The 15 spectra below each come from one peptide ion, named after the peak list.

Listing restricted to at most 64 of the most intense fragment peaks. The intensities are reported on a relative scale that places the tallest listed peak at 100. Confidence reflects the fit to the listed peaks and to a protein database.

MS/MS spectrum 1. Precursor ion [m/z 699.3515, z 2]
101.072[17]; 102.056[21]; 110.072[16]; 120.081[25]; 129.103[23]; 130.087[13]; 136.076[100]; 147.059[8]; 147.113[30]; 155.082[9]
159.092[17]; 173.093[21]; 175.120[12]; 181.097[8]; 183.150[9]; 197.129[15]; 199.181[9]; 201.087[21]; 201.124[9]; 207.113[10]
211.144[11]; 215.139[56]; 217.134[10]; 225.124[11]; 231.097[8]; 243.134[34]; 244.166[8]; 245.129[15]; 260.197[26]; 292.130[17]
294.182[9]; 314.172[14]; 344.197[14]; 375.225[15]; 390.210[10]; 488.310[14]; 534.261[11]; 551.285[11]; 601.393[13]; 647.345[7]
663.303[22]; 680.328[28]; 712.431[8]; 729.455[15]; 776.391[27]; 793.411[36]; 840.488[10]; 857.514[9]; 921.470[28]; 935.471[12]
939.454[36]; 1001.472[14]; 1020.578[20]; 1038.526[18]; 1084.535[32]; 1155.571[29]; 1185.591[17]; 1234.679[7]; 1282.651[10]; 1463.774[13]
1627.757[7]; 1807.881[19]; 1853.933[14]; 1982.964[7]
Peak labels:
- 101.072: Imm-Q
- 102.056: a(1)
- 120.081: Imm-F
- 129.103: y(1)-H2O
- 130.087: y(1)-NH3
- 136.076: Imm-Y
- 147.113: y(1)
- 215.139: a(2)
- 225.124: b(2)-H2O
- 243.134: b(2)
- 292.130: YQ internal
- 294.182: y(2)
- 314.172: b(3)
- 534.261: y(4)-NH3
- 551.285: y(4)
- 663.303: y(5)-NH3
- 680.328: y(5)
- 776.391: y(6)-NH3
- 793.411: y(6)
- 921.470: y(7)
- 1084.535: y(8)
- 1155.571: y(9)
Suggested sequence: ELAYQIEQEFK - confident, 99%
Precursor error: +0.7 ppm
Order not shown by the fragments: E1-L2, Q8-E9

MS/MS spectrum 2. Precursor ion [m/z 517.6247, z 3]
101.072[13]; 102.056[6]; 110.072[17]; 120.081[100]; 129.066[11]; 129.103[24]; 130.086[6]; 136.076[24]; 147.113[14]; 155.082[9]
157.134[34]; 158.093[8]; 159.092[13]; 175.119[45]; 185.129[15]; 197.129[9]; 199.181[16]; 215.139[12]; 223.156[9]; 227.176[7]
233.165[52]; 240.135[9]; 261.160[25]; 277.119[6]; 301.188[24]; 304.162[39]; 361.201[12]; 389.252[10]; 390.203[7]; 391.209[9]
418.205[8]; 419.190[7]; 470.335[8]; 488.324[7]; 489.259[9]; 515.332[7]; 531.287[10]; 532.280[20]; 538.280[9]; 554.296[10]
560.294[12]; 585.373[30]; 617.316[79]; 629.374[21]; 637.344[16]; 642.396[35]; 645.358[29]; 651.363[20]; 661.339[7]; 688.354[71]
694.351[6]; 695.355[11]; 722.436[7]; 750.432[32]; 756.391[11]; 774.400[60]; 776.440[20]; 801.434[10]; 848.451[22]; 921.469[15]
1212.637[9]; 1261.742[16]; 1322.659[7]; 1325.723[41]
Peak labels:
- 101.072: Imm-Q
- 110.072: Imm-H
- 120.081: Imm-F
- 158.093: y(1)-NH3
- 159.092: Imm-W
- 175.119: y(1)
- 197.129: b(2)
- 361.201: y(2)
- 391.209: b(4)
- 489.259: y(3)
- 538.280: PHGVF internal
- 560.294: y(4)
- 617.316: y(5)
- 637.344: b(6)
- 651.363: PHGVFL internal
- 688.354: y(6)
- 722.436: a(7)
- 750.432: b(7)
- 801.434: y(7)
Suggested sequence: VPHGVFLLAGAQWR - confident, 99%
Precursor error: +0.3 ppm
Order not shown by the fragments: V1-P2, H3-G4, V5-F6

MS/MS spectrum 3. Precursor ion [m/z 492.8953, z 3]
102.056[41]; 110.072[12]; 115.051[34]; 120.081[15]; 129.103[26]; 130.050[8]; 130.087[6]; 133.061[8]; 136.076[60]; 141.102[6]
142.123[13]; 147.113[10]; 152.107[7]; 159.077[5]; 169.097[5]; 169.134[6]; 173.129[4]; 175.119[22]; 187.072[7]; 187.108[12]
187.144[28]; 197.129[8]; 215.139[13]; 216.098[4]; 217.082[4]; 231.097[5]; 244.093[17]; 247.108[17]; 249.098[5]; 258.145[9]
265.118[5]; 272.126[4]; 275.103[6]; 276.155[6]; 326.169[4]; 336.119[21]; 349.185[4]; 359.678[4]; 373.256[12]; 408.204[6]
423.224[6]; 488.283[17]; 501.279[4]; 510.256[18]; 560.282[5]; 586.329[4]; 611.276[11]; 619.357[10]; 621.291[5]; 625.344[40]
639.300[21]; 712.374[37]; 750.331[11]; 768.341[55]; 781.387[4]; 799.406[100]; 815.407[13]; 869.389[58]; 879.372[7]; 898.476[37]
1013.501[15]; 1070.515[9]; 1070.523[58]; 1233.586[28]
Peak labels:
- 102.056: Imm-E
- 110.072: Imm-H
- 115.051: b(2)
- 136.076: Imm-Y
- 159.077: GE-CO internal
- 169.097: VS-H2O internal
- 175.119: y(1)
- 187.072: GE internal
- 187.108: VS internal
- 216.098: a(3)
- 244.093: b(3)
- 272.126: GDV internal
- 336.119: YGD internal
- 373.256: y(3)
- 488.283: y(4)
- 625.344: y(5)
- 712.374: y(6)
- 799.406: y(7)
- 898.476: y(8)
- 1013.501: y(9)
- 1070.523: y(10)
- 1233.586: y(11)
Suggested sequence: GGEYGDVSSHDVVR - confident, 99%
Precursor error: -0.0 ppm
Order not shown by the fragments: none

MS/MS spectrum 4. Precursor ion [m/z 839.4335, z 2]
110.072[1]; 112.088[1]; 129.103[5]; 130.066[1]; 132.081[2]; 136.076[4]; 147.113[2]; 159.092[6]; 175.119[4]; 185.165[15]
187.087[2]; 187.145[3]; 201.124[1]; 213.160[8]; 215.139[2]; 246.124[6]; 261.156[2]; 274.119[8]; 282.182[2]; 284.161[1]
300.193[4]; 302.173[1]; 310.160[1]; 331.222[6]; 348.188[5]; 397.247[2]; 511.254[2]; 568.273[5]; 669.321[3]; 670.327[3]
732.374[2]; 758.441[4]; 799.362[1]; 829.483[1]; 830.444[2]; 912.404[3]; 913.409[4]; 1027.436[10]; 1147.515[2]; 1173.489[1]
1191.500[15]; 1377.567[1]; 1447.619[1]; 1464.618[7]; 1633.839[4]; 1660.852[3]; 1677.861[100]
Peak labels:
- 112.088: Imm-R-NH3
- 175.119: y(1)
- 187.145: a(2)
- 215.139: b(2)
- 284.161: b(3)-H2O
- 302.173: b(3)
- 331.222: y(2)
- 397.247: b(4)-H2O
- 732.374: y(12)^2
- 1147.515: y(9)-NH3
- 1677.861: precursor
Suggested sequence: TISLVC[Carbamidomethyl]SLTQEDRR - fairly confident, 90%
Precursor error: +0.5 ppm
Order not shown by the fragments: T1-I2, L4-D12

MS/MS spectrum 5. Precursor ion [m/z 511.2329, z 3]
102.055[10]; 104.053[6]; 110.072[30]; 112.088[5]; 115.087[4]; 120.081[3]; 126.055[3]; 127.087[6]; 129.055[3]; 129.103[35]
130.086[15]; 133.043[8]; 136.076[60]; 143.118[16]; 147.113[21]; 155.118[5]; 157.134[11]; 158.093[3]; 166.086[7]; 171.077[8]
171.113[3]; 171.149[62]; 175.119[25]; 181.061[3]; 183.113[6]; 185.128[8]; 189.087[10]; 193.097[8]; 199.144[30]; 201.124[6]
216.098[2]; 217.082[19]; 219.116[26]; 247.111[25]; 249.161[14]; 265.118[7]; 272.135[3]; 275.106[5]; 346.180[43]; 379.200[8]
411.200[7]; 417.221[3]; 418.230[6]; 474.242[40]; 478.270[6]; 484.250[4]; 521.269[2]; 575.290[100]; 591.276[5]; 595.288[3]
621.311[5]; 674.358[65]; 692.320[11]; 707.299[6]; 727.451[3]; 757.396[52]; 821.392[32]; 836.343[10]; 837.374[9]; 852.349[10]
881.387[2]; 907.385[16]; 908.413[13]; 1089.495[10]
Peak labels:
- 102.055: Imm-E
- 104.053: Imm-M
- 110.072: Imm-H
- 129.103: y(1)-H2O
- 130.086: y(1)-NH3
- 136.076: Imm-Y
- 147.113: y(1)
- 249.161: a(2)
- 346.180: b(3)-H2O
- 484.250: y(4)
- 621.311: y(5)
- 837.374: y(7)
- 908.413: y(8)
Suggested sequence: IYSEMATDHHAEK - fairly confident, 90%
Precursor error: -0.3 ppm
Order not shown by the fragments: I1-M5, T7-D8, H10-E12

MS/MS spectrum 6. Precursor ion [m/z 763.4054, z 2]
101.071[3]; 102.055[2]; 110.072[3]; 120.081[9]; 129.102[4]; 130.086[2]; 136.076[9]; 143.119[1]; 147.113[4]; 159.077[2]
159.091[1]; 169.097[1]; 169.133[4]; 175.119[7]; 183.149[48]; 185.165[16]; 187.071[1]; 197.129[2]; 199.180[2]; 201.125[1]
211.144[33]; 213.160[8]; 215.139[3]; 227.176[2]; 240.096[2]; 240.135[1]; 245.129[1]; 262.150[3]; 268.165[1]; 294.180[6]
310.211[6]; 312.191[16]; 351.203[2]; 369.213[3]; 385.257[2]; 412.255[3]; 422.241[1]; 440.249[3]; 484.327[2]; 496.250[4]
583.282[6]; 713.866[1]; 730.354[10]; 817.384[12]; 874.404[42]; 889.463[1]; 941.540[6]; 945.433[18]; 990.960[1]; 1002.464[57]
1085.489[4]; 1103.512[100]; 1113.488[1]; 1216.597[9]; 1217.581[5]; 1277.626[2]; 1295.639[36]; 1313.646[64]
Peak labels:
- 120.081: Imm-F
- 159.077: TG internal
- 175.119: y(1)
- 183.149: LP-CO internal
- 185.165: a(2)
- 197.129: LT-H2O internal
- 211.144: LP internal
- 213.160: b(2)
- 215.139: LT internal
- 262.150: y(2)
- 294.180: PLT-H2O internal
- 310.211: b(3)
- 312.191: PLT internal
- 369.213: PLTG internal
- 440.249: PLTGA internal
- 496.250: y(4)
- 583.282: y(5)
- 713.866: y(14)^2
- 730.354: y(6)
- 817.384: y(7)
- 874.404: y(8)
- 945.433: y(9)
- 1002.464: y(10)
- 1085.489: y(11)-H2O
- 1103.512: y(11)
- 1216.597: y(12)
- 1295.639: y(13)-H2O
- 1313.646: y(13)
Suggested sequence: VLPLTGAGSFSSFSR - confident, 99%
Precursor error: +1.7 ppm
Order not shown by the fragments: S12-F13

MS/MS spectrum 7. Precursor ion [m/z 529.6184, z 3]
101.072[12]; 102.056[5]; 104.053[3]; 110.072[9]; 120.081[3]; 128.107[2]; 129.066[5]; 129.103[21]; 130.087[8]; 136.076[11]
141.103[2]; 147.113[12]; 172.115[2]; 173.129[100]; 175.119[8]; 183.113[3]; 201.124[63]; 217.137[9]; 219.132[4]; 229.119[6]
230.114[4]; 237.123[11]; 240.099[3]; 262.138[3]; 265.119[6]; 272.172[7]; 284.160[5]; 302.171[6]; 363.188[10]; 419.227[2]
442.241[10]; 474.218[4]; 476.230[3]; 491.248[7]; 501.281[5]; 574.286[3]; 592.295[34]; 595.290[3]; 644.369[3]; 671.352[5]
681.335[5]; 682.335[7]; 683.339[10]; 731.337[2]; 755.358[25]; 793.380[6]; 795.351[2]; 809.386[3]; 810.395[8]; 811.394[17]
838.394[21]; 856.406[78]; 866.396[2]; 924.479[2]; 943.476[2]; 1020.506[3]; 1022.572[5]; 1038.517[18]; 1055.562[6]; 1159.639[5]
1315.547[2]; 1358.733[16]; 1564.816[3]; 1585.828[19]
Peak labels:
- 101.072: Imm-Q
- 110.072: Imm-H
- 129.103: y(1)-H2O
- 130.087: y(1)-NH3
- 147.113: y(1)
- 201.124: a(2)
- 229.119: b(2)
- 644.369: y(5)
- 671.352: y(11)-NH3^2
- 943.476: b(8)
- 1022.572: y(8)
- 1159.639: y(9)
- 1358.733: y(11)
Suggested sequence: DIAQHHQLLQQQK - fairly confident, 90%
Precursor error: +0.6 ppm
Order not shown by the fragments: D1-I2, A3-Q4, H6-L8, L9-Q12

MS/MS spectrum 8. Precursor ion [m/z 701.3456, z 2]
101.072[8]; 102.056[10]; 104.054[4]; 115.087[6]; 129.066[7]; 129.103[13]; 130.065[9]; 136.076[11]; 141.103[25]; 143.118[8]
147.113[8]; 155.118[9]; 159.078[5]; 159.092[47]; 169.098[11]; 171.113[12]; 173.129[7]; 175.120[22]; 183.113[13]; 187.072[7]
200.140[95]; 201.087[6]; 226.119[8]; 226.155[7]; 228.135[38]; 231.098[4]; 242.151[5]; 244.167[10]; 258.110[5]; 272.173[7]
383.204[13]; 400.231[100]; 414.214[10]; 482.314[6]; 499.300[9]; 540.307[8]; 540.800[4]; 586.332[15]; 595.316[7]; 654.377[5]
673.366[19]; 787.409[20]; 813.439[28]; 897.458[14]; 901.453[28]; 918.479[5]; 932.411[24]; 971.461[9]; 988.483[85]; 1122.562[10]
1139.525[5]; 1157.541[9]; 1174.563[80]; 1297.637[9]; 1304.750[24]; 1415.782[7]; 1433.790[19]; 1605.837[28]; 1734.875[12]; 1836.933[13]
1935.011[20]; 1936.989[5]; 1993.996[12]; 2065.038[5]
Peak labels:
- 101.072: Imm-Q
- 159.092: Imm-W
- 175.120: y(1)
- 200.140: a(2)
- 226.119: PQ internal
- 228.135: b(2)
- 383.204: y(3)-NH3
- 400.231: y(3)
- 414.214: b(3)
- 499.300: y(4)
- 586.332: y(5)
- 673.366: y(6)
- 787.409: y(7)
- 901.453: y(8)
- 971.461: y(9)-NH3
- 988.483: y(9)
- 1157.541: y(10)-NH3
- 1174.563: y(10)
Suggested sequence: NIWSNNSSVPQR - confident, 99%
Precursor error: -2.2 ppm
Order not shown by the fragments: N1-I2, P10-Q11

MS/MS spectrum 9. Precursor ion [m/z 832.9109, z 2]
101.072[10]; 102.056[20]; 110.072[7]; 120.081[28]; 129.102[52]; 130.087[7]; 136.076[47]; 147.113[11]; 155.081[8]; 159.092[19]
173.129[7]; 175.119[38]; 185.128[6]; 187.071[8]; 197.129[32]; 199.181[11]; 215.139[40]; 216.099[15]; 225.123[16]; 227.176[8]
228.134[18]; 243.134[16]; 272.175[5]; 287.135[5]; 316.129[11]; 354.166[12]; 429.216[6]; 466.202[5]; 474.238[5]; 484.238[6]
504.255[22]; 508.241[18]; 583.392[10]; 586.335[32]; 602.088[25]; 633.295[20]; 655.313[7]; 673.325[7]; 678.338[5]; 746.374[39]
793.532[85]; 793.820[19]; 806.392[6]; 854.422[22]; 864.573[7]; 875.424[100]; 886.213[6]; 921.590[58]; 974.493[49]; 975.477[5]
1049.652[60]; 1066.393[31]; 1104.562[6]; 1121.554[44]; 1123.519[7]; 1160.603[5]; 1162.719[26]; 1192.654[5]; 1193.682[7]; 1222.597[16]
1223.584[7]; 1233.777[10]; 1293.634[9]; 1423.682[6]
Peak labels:
- 101.072: Imm-Q
- 102.056: a(1)
- 120.081: Imm-F
- 175.119: y(1)
- 215.139: a(2)
- 225.123: b(2)-H2O
- 243.134: b(2)
- 354.166: b(3)-H2O
- 429.216: y(7)-H2O^2
- 504.255: y(4)
- 633.295: y(5)
- 673.325: b(6)-H2O
- 746.374: y(6)
- 875.424: y(7)
- 974.493: y(8)
- 1121.554: y(9)
- 1222.597: y(10)
- 1293.634: y(11)
Suggested sequence: ELEATFVELESNQR - confident, 99%
Precursor error: +1.2 ppm
Order not shown by the fragments: E1-L2, S11-Q13

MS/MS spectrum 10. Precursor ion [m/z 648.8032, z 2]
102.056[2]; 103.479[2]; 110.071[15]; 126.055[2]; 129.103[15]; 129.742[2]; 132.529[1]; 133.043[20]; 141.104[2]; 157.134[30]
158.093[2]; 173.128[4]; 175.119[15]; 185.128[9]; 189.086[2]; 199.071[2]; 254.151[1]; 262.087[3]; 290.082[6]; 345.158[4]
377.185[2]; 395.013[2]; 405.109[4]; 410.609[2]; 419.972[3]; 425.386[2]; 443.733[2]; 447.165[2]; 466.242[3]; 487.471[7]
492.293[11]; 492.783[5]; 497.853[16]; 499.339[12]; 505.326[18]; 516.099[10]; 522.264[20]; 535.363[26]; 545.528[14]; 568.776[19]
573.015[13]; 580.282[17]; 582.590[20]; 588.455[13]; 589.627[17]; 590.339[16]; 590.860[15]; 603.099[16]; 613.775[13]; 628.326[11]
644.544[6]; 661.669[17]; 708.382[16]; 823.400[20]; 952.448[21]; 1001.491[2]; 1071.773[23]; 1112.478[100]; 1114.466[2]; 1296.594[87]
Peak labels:
- 102.056: Imm-E
- 133.043: Imm-C(cam)
- 157.134: a(2)
- 158.093: y(1)-NH3
- 175.119: y(1)
- 185.128: b(2)
- 345.158: b(3)
- 405.109: C[Carbamidomethyl]ED internal
- 466.242: y(3)
- 580.282: y(4)
- 708.382: y(5)
- 823.400: y(6)
- 952.448: y(7)
- 1112.478: y(8)
- 1296.594: precursor
Suggested sequence: ALC[Carbamidomethyl]EDKNYQR - confident, 99%
Precursor error: -0.8 ppm
Order not shown by the fragments: A1-L2, Y8-Q9

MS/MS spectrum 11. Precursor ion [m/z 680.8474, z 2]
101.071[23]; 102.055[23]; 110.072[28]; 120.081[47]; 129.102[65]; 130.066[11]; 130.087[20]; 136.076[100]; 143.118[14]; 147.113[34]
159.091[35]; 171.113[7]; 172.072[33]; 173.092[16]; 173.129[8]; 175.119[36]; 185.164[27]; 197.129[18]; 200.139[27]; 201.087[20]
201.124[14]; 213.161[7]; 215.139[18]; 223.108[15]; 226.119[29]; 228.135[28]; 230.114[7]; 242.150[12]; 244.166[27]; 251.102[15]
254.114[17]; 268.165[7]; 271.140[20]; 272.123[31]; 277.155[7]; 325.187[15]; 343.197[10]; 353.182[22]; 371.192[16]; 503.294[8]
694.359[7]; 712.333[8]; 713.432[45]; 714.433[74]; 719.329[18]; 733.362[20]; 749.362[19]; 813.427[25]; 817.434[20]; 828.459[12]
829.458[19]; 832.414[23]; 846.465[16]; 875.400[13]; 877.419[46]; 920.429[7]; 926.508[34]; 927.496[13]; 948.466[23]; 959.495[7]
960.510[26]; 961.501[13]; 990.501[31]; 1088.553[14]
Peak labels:
- 101.071: Imm-Q
- 102.055: a(1)
- 173.092: a(2)
- 175.119: y(1)
- 201.087: b(2)
- 254.114: b(3)-H2O
- 272.123: b(3)
- 343.197: a(4)
- 353.182: b(4)-H2O
- 371.192: b(4)
- 749.362: y(6)
- 877.419: y(7)
- 926.508: y(8)-CH4SO
- 990.501: y(8)
Suggested sequence: EAAVLQDLAQM[Oxidation]R - confident, 99%
Precursor error: -1.0 ppm
Order not shown by the fragments: E1-A2, D7-M11

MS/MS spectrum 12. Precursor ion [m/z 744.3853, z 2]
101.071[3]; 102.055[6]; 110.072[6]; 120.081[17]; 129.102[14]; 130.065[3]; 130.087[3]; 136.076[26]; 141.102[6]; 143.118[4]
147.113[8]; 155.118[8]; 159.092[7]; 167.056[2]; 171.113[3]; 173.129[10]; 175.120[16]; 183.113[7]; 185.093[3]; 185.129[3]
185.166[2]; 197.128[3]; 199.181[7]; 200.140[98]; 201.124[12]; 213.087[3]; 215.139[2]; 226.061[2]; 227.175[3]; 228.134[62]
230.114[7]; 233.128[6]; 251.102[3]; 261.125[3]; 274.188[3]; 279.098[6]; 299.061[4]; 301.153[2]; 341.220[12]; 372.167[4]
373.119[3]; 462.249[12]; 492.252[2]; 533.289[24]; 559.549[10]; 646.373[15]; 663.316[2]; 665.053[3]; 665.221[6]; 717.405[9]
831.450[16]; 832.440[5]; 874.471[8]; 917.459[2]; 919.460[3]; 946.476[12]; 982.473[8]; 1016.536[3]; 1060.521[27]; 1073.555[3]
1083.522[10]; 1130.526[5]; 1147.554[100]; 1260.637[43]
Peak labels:
- 173.129: IS-CO internal
- 175.120: y(1)
- 183.113: IS-H2O internal
- 185.129: AI internal
- 199.181: II-CO internal
- 200.140: a(2)
- 201.124: IS internal
- 227.175: II internal
- 228.134: b(2)
- 274.188: y(2)
- 341.220: b(3)
- 462.249: y(4)
- 533.289: y(5)
- 646.373: y(6)
- 717.405: y(7)
- 831.450: y(8)
- 946.476: y(9)
- 1060.521: y(10)
- 1130.526: y(11)-NH3
- 1147.554: y(11)
- 1260.637: y(12)
Suggested sequence: NIISNDNAIAGMVR - confident, 99%
Precursor error: -0.1 ppm
Order not shown by the fragments: N1-I2, G11-M12

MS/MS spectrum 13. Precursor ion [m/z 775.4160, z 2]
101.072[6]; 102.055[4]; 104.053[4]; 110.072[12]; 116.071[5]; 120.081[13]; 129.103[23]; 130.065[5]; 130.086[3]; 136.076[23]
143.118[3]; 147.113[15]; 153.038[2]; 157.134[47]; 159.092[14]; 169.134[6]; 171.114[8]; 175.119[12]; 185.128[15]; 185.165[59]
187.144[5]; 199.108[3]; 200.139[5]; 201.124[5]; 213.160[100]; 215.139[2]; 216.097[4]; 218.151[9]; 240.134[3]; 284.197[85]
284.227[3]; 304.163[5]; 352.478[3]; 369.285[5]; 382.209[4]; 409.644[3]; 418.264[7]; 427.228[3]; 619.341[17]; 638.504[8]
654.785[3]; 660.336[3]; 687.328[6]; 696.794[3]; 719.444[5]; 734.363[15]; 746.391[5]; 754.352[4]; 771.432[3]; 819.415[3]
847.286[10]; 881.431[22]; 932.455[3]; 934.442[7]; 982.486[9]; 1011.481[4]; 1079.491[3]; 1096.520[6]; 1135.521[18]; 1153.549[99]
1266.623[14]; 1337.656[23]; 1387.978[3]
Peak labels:
- 120.081: Imm-F
- 129.103: y(1)-H2O
- 130.086: y(1)-NH3
- 143.118: VA-CO internal
- 147.113: y(1)
- 157.134: AI-CO internal
- 171.114: VA internal
- 185.128: AI internal
- 185.165: a(2)
- 200.139: y(2)-H2O
- 201.124: y(2)-NH3
- 213.160: b(2)
- 216.097: NT internal
- 218.151: y(2)
- 284.197: b(3)
- 418.264: y(4)
- 619.341: y(6)
- 660.336: y(13)-H2O^2
- 734.363: y(7)
- 881.431: y(8)
- 982.486: y(9)
- 1079.491: y(10)-NH3
- 1096.520: y(10)
- 1135.521: y(11)-H2O
- 1153.549: y(11)
- 1266.623: y(12)
- 1337.656: y(13)
Suggested sequence: IVAIGNTFDSNSIAK - confident, 99%
Precursor error: +1.7 ppm
Order not shown by the fragments: I1-V2, S10-N11, S12-I13

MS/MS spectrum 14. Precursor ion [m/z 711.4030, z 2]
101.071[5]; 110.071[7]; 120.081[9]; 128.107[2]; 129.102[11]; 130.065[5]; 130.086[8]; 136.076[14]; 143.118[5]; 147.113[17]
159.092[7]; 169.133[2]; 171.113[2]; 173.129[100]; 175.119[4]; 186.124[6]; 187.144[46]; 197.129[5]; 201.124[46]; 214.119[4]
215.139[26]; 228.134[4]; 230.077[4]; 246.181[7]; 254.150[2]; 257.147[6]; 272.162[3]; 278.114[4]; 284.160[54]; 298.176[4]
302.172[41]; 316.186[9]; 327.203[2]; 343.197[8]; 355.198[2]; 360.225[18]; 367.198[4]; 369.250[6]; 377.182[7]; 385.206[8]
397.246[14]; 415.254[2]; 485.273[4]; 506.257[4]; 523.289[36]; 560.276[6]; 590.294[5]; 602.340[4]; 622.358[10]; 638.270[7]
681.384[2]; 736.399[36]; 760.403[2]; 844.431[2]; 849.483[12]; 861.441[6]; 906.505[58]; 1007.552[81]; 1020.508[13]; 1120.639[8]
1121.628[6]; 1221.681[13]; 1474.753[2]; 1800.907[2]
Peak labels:
- 129.102: y(1)-H2O
- 130.086: y(1)-NH3
- 136.076: Imm-Y
- 143.118: GI-CO internal
- 147.113: y(1)
- 171.113: GI internal
- 173.129: a(2)
- 186.124: NV-CO internal
- 187.144: IT-CO internal
- 197.129: IT-H2O internal
- 201.124: b(2)
- 214.119: NV internal
- 215.139: IT internal
- 228.134: IN internal
- 246.181: y(2)
- 254.150: LTG-H2O internal
- 272.162: LTG internal
- 278.114: YN internal
- 284.160: b(3)-H2O
- 298.176: TLT-H2O internal
- 302.172: b(3)
- 316.186: TLT internal
- 327.203: INV internal
- 343.197: y(3)-NH3
- 360.225: y(3)
- 377.182: NVY internal
- 397.246: b(4)-H2O
- 415.254: b(4)
- 506.257: y(4)-NH3
- 523.289: y(4)
- 602.340: y(11)-H2O^2
- 622.358: y(5)
- 736.399: y(6)
- 849.483: y(7)
- 906.505: y(8)
- 1007.552: y(9)
- 1120.639: y(10)
- 1221.681: y(11)
Suggested sequence: SITLTGINVYNVK - confident, 99%
Precursor error: -0.8 ppm
Order not shown by the fragments: S1-I2

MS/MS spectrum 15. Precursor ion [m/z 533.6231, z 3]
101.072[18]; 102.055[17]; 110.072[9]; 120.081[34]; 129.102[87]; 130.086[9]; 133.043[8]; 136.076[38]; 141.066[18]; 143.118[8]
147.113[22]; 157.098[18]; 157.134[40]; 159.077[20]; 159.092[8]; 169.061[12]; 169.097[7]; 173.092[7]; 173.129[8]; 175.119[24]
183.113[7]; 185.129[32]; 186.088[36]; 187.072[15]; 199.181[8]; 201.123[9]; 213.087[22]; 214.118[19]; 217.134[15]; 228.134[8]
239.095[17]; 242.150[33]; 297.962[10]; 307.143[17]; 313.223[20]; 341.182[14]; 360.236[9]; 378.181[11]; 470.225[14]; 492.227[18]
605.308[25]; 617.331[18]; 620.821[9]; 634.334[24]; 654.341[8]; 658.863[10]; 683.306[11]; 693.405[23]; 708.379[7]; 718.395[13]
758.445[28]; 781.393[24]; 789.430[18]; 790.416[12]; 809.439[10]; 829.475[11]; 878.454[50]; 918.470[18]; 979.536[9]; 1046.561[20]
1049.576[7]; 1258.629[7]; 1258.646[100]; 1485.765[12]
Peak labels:
- 102.055: Imm-E
- 129.102: y(1)-H2O
- 130.086: y(1)-NH3
- 133.043: Imm-C(cam)
- 147.113: y(1)
- 157.134: a(2)
- 185.129: b(2)
- 228.134: AGV internal
- 242.150: b(3)
- 307.143: y(2)
- 341.182: PDK internal
- 378.181: y(3)
- 470.225: PDKE internal
- 492.227: y(4)
- 605.308: y(5)
- 620.821: y(11)-H2O^2
- 718.395: y(6)
- 789.430: y(7)
- 918.470: y(8)
- 1046.561: y(9)
- 1258.646: y(11)
- 1485.765: y(14)
Suggested sequence: LAGVPDKEALLNAC[Carbamidomethyl]K - confident, 99%
Precursor error: -1.4 ppm
Order not shown by the fragments: P5-D6

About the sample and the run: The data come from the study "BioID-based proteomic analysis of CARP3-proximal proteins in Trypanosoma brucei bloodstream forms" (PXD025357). The material is from Trypanosoma brucei. Digestion enzyme: trypsin. Recorded on Q Exactive. Multiply charged fragments may be listed at their singly charged m/z, since the data were charge-deconvoluted.